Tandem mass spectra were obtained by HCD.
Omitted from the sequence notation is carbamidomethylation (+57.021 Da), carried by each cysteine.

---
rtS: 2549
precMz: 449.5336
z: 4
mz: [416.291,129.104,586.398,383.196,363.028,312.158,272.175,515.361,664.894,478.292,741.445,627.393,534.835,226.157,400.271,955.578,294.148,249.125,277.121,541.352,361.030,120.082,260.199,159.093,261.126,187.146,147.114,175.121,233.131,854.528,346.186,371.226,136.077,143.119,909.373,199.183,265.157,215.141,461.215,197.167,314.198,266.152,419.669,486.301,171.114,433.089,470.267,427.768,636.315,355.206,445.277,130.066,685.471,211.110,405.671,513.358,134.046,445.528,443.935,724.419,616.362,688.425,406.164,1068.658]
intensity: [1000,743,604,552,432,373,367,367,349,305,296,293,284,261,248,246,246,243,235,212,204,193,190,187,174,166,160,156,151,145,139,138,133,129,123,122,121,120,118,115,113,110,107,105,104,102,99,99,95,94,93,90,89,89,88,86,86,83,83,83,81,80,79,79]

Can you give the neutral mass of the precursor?
1794.105 Da, the result of (m/z minus 1.00728) times 4.

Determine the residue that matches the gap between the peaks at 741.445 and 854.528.
Gap 113.083: leucine or isoleucine (L/I), residue mass 113.084.

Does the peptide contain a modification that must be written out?
No, none.

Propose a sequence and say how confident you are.
KLPKPYITINNLKPR - 99%

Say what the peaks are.
m/z 175.121: y1
m/z 272.175: y2
m/z 400.271: y3
m/z 513.358: y4
m/z 627.393: y5
m/z 741.445: y6
m/z 371.226: y6²⁺
m/z 854.528: y7
m/z 427.768: y7²⁺
m/z 955.578: y8
m/z 478.292: y8²⁺
m/z 1068.658: y9
m/z 534.835: y9²⁺
m/z 616.362: y10²⁺
m/z 664.894: y11²⁺
m/z 486.301: y12³⁺
m/z 724.419: y6-NH3
m/z 445.277: parent-NH3⁴⁺
m/z 136.077: imm Y
m/z 445.528: parent-NH3⁴⁺ 13C

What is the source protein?
Pregnancy-specific beta-1-glycoprotein 8 (PSG8, Q9UQ74), residues 238 to 252.

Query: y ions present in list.
y1, y2, y3, y4, y5, y6, y7, y8, y9, y10, y11 and y12.